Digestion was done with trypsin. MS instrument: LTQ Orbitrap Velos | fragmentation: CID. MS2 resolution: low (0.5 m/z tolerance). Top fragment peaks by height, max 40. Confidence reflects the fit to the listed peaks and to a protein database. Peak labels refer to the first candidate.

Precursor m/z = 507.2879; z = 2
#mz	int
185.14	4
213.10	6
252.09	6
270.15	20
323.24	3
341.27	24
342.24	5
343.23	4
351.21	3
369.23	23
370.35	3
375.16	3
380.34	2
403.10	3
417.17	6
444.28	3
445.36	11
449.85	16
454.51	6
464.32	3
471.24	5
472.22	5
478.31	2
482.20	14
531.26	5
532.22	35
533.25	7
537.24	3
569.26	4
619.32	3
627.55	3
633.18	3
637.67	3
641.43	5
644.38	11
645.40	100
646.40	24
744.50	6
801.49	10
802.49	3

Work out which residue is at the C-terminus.
Residue: arginine (R).

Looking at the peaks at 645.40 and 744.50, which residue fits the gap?
The distance between the peaks is 99.10, which fits the residue mass of valine (V), 99.07.

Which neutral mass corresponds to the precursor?
1012.561 Da; that is (m/z − 1.00728) times 2.

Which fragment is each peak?
  213.10 b2
  252.09 b3-H2O
  270.15 b3
  323.24 y5++
  341.27 a4
  351.21 b4-H2O
  369.23 b4
  370.35 b4 isotope
  445.36 y3
  449.85 y8++
  464.32 b5-H2O
  482.20 b5
  532.22 y4
  533.25 y4 isotope
  569.26 b6
  645.40 y5
  646.40 y5 isotope
  744.50 y6
  801.49 y7
  802.49 y7 isotope

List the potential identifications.
DPGVLSFLR(+10.01) [99%]

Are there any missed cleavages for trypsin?
Zero.

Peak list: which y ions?
y3, y4, y5, y6, y7 and y8.

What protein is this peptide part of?
Telomerase protein component 1 (TEP1, Q99973), residues 2432 to 2440.

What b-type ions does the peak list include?
b2, b3, b4, b5 and b6.